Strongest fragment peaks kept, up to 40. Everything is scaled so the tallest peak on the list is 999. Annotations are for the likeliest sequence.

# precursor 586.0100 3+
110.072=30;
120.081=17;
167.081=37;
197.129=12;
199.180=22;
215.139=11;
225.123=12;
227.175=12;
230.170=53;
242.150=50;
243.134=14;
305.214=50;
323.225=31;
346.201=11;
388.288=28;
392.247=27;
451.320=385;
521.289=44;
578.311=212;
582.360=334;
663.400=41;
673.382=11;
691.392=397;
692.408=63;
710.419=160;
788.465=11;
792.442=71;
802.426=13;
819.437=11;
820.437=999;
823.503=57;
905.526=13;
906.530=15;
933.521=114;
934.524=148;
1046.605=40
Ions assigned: {"y1+": 451.32, "y2+": 582.36, "y3+": 710.42, "y4+": 823.50, "b1+": 392.25, "b2+": 521.29, "b3+": 578.31, "b4+": 691.39, "b5+": 820.44, "b6+": 933.52, "b7+": 1046.61, "y3-H2O+": 692.41, "b4-H2O+": 673.38, "b5-H2O+": 802.43, "a4+": 663.40, "a5+": 792.44, "a6+": 905.53, "int. IL-CO": 199.18, "int. LE-CO": 215.14, "int. LE-H2O": 225.12, "int. IL": 227.18, "int. LQ": 242.15, "int. LE": 243.13, "tag ion": 305.21, "a6+ M+1": 906.53}
Candidate: (tmtpro)-SEGLEILQMK(tmtpro) 99%
Mods: a TMTpro tag on the N-terminus and a TMTpro tag on K10; Elemental formula: C65[13C]14H136N14[15N]4O23S; Calculated monoisotopic mass: 1755.0098 Da; Mass error: -0.9 ppm; Share of listed intensity explained: 89%; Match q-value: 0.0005; Measured neutral mass: 1755.008 Da

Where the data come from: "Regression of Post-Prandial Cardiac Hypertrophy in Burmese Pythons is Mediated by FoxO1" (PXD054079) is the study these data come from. Sampled organism(s): Python bivittatus. Conditions of this sample: material: heart ventricle tissue; mixed: pooled feeding timepoints (TMT multiplex). Proteolysis: trypsin. Acquisition was done on Q Exactive HF-X. Multiply charged fragments may be listed at their singly charged m/z, since the data were charge-deconvoluted.